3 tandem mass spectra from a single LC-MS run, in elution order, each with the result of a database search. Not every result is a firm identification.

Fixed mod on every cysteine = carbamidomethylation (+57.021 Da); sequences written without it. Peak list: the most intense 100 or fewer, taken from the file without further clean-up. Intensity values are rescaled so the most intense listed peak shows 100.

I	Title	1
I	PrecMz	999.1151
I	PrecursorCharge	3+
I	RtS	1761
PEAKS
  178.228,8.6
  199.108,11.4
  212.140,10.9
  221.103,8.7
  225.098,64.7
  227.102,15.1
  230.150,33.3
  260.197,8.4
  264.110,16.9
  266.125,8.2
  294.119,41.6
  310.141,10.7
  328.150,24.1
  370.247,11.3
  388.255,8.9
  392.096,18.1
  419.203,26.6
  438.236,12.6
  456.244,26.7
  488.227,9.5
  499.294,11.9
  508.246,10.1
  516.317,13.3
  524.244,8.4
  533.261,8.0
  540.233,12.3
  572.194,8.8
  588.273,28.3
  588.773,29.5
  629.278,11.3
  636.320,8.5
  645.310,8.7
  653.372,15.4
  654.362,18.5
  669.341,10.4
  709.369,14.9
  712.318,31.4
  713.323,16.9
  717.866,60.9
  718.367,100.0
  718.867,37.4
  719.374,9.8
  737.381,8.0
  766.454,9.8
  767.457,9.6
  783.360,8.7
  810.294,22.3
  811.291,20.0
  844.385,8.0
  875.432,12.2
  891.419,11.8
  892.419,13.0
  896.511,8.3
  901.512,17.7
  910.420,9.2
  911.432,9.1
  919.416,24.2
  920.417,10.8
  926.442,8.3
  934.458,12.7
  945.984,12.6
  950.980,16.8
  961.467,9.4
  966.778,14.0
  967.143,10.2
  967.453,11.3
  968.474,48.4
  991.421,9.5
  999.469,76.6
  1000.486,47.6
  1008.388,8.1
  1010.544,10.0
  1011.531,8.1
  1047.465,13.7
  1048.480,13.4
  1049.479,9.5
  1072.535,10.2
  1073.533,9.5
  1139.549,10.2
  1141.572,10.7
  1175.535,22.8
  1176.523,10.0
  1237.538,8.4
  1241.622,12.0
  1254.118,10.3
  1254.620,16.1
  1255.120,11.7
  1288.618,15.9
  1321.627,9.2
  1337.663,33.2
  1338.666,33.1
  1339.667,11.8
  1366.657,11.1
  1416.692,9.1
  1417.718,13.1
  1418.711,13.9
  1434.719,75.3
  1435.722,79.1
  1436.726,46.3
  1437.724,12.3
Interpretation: SHS[+79.9663]PTHT[+79.9663]PTPETKPPTEDELHQQIK (favoured); SHS[+79.9663]PTHTPT[+79.9663]PETKPPTEDELHQQIK (outside chance)
Annotation for the first candidate: y2 (260.197) | y3 (388.255) | y4 (516.317) | y5 (653.372) | y6 (766.454) | y11 (1337.663) | y11++ (669.341) | y12 (1434.719) | y12++ (717.866) | b2 (225.098) | b3 (392.096) | y3-H2O (370.247) | y4-NH3 (499.294) | y12-H2O (1416.692) | b3-H3PO4 (294.119) | b5-H2O (572.194) | b6-H3PO4 (629.278) | b7-H3PO4 (810.294) | b9-H3PO4 (1008.388) | int(TPE-H2O) (310.141) | int(TPE) (328.150) | int(PETK) (456.244) | int(PPTED) (540.233) | y12++ isotope (718.367) | y12++ 2nd isotope (718.867) | y12++ 3rd isotope (719.374) | y6 isotope (767.457) | b7-H3PO4 isotope (811.291) | y11 isotope (1338.666) | y11 2nd isotope (1339.667) | y12 isotope (1435.722) | y12 2nd isotope (1436.726) | y12 3rd isotope (1437.724)

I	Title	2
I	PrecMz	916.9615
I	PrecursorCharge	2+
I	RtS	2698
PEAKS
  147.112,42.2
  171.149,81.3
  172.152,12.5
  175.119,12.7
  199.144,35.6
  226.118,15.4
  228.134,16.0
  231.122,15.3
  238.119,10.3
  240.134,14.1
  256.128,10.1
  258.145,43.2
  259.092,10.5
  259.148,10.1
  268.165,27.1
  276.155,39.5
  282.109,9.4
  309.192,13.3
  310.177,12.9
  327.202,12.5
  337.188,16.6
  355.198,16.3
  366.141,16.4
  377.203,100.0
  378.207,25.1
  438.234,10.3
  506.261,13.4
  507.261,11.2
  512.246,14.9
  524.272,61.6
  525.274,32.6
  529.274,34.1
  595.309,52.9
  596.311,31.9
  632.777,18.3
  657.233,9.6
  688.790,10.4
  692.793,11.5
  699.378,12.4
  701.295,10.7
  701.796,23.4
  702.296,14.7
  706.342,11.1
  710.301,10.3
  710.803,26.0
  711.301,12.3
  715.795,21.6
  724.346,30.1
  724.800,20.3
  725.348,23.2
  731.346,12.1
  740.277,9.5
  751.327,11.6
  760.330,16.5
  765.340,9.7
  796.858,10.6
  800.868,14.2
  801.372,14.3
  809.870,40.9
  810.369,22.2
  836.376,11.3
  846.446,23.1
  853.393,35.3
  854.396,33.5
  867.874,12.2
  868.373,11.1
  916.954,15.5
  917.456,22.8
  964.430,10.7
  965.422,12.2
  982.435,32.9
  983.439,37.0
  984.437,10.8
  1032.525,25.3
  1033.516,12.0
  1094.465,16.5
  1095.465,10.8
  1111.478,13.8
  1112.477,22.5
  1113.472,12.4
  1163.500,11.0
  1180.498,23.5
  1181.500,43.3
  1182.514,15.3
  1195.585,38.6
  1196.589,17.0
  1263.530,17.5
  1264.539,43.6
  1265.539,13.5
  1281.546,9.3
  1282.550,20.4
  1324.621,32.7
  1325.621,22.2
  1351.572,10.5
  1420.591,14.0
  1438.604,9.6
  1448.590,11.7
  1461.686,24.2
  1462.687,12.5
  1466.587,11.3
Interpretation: DKKHEYWFAVPQER (probable)
Annotation: y1 (175.119) | y4 (529.274) | y6 (699.378) | y7 (846.446) | y8 (1032.525) | y9 (1195.585) | y10 (1324.621) | y11 (1461.686) | y11++ (731.346) | y4-NH3 (512.246) | b2-H2O (226.118) | b3-NH3 (355.198) | precursor++ (916.954) | precursor++ isotope (917.456) | y9 isotope (1196.589) | y10 isotope (1325.621) | y11 isotope (1462.687)

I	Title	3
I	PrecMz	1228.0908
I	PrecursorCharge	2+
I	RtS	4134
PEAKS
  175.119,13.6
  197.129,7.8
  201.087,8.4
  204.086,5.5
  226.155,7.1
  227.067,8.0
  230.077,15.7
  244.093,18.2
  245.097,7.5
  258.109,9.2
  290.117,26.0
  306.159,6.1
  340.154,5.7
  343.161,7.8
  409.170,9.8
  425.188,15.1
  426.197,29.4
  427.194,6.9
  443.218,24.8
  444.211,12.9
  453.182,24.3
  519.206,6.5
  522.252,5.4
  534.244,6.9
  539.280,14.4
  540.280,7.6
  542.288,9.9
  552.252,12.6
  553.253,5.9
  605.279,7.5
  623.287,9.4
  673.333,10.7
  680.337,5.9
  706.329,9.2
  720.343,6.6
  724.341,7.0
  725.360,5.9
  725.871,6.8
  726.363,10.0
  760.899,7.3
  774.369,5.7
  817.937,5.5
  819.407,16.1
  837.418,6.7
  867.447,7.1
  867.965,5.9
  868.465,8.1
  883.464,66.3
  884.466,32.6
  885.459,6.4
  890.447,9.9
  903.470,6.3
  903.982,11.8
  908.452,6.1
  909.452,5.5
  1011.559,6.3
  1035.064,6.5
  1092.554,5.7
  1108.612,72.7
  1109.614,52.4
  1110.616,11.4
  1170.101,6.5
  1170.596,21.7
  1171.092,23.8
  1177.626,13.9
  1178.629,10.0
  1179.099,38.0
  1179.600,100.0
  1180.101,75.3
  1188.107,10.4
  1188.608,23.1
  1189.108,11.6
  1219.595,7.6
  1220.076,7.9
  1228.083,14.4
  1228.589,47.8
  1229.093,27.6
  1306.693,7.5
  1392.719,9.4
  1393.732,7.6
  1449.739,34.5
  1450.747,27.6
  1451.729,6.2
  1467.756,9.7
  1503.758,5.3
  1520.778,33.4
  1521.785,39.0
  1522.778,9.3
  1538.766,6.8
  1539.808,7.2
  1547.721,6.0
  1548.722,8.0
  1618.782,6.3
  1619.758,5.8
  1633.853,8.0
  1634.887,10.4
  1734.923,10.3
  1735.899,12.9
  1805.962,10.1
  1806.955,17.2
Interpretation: TGMYVATLAGSQS[+79.9663]PKPLMVHMR (probable)
Annotation: y1 (175.119) | y2 (306.159) | y3 (443.218) | y4 (542.288) | y5 (673.333) | y7 (883.464) | y8 (1011.559) | y9 (1108.612) | y13 (1547.721) | y13++ (774.369) | y14 (1618.782) | b3 (290.117) | b4 (453.182) | b5 (552.252) | b6 (623.287) | b7 (724.341) | b8 (837.418) | b9 (908.452) | y3-NH3 (426.197) | y10-H3PO4 (1177.626) | y12-H3PO4 (1392.719) | y13-H3PO4 (1449.739) | y14-H3PO4 (1520.778) | y14-H3PO4++ (760.899) | y15-H3PO4 (1633.853) | y16-H3PO4 (1734.923) | y16-H3PO4++ (867.965) | y17-H3PO4 (1805.962) | y17-H3PO4++ (903.470) | b5-H2O (534.244) | b6-H2O (605.279) | b7-H2O (706.329) | b8-H2O (819.407) | b9-H2O (890.447) | a4 (425.188) | precursor-H3PO4++ (1179.099) | precursor++ (1228.083) | int(PK) (226.155) | b5 isotope (553.253) | y16-H3PO4++ isotope (868.465) | y7 isotope (884.466) | b9 isotope (909.452) | y9 isotope (1109.614) | y9 2nd isotope (1110.616) | y10-H3PO4 isotope (1178.629) | precursor-H3PO4++ isotope (1179.600) | precursor-H3PO4++ 2nd isotope (1180.101) | y12-H3PO4 isotope (1393.732) | y13-H3PO4 isotope (1450.747) | y14-H3PO4 isotope (1521.785) | y14-H3PO4 2nd isotope (1522.778) | y13 isotope (1548.722) | y17-H3PO4 isotope (1806.955)

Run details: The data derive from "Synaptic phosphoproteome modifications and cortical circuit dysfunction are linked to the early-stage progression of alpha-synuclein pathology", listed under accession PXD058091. Taxonomy: Mus musculus. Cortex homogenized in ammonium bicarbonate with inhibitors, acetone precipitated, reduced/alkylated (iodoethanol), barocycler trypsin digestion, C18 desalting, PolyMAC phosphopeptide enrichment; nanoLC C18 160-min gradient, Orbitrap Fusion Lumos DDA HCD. Experimental condition: strain: C57; material: sensorimotor cortex homogenate; treatment: alpha-synuclein preformed fibrils; time: 3 months post-injection; extract: phosphopeptide enrichment (PolyMAC). Digestion: trypsin. Instrument used: Orbitrap Fusion Lumos. Fragmentation used: HCD.